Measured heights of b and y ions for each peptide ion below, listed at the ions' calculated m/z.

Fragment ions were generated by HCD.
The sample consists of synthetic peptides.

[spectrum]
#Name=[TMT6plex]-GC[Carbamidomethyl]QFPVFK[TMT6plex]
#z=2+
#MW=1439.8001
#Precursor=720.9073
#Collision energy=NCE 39
#ProductMz | intensity | annotation
287.192 | 17 | b1
376.276 | 86 | y1
447.222 | 30 | b2
523.344 | 60 | y2
575.281 | 74 | b3
622.413 | 7 | y3
719.465 | 100 | y4
722.349 | 76 | b4
819.402 | 9 | b5
866.534 | 17 | y5
918.471 | 22 | b6
1065.539 | 9 | b7

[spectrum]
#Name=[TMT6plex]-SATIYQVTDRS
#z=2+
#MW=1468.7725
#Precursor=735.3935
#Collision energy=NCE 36
#ProductMz | intensity | annotation
262.151 | 100 | y2
317.202 | 33 | b1
377.178 | 6 | y3
388.239 | 23 | b2
478.226 | 6 | y4
489.287 | 46 | b3
577.294 | 6 | y5
602.371 | 62 | b4
682.872 | 15 | b10++
705.353 | 7 | y6
765.434 | 30 | b5
868.416 | 12 | y7
893.493 | 28 | b6
981.500 | 6 | y8
992.561 | 9 | b7
1082.548 | 7 | y9
1093.609 | 3 | b8
1153.585 | 10 | y10
1208.636 | 10 | b9

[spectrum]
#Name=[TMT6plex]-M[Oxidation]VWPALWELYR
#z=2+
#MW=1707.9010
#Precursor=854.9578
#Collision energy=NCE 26
#ProductMz | intensity | annotation
175.119 | 38 | y1
338.182 | 4 | y2
377.206 | 54 | b1
451.266 | 34 | y3
476.274 | 49 | b2
580.309 | 5 | y4
662.353 | 72 | b3
759.406 | 2 | b4
766.388 | 9 | y5
830.443 | 9 | b5
943.527 | 26 | b6
950.509 | 7 | y7
1047.562 | 100 | y8
1129.607 | 8 | b7
1233.641 | 50 | y9
1258.649 | 18 | b8
1332.710 | 39 | y10
1371.733 | 7 | b9
1534.797 | 10 | b10

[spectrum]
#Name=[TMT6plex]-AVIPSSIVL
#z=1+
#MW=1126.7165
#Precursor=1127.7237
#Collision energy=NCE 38
#ProductMz | intensity | annotation
231.170 | 1 | y2
301.207 | 45 | b1
400.276 | 100 | b2
513.360 | 44 | b3
615.371 | 1 | y6
697.445 | 3 | b5
784.477 | 6 | b6
897.561 | 2 | b7

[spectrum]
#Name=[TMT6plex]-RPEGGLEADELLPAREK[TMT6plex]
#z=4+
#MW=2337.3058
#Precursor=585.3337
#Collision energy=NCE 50
#ProductMz | intensity | annotation
193.639 | 5 | b1++
242.166 | 2 | b2++
306.687 | 14 | b3++
335.198 | 4 | b4++
363.708 | 16 | b5++
366.732 | 1 | y4++
376.276 | 21 | y1
386.271 | 16 | b1
415.258 | 13 | y5++
420.250 | 14 | b6++
471.800 | 6 | y6++
483.324 | 2 | b2
484.772 | 49 | b7++
505.318 | 18 | y2
520.290 | 16 | b8++
528.342 | 6 | y7++
557.316 | 1 | y13+++
577.804 | 100 | b9++
592.864 | 6 | y8++
612.367 | 7 | b3
642.325 | 17 | b10++
650.377 | 2 | y9++
669.388 | 3 | b4
685.896 | 3 | y10++
698.867 | 1 | b11++
726.410 | 11 | b5
732.457 | 1 | y4
750.417 | 2 | y11++
829.509 | 13 | y5
839.494 | 5 | b6
928.502 | 1 | y15++
968.536 | 10 | b7
1039.573 | 2 | b8
1055.677 | 1 | y7
1154.600 | 29 | b9
1184.720 | 1 | y8
1283.643 | 6 | b10
1370.784 | 1 | y10

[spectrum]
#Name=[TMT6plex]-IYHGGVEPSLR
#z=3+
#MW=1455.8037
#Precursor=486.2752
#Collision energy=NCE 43
#ProductMz | intensity | annotation
175.119 | 38 | y1
236.648 | 3 | y4++
288.203 | 5 | y2
322.192 | 41 | b3++
343.254 | 79 | b1
350.703 | 38 | y6++
375.235 | 9 | y3
379.213 | 33 | y7++
428.748 | 3 | b6++
472.288 | 64 | y4
476.254 | 2 | y9++
493.269 | 3 | b7++
506.318 | 100 | b2
601.330 | 7 | y5
643.377 | 4 | b3
700.398 | 9 | y6
757.419 | 13 | y7
814.442 | 30 | y8
951.501 | 1 | y9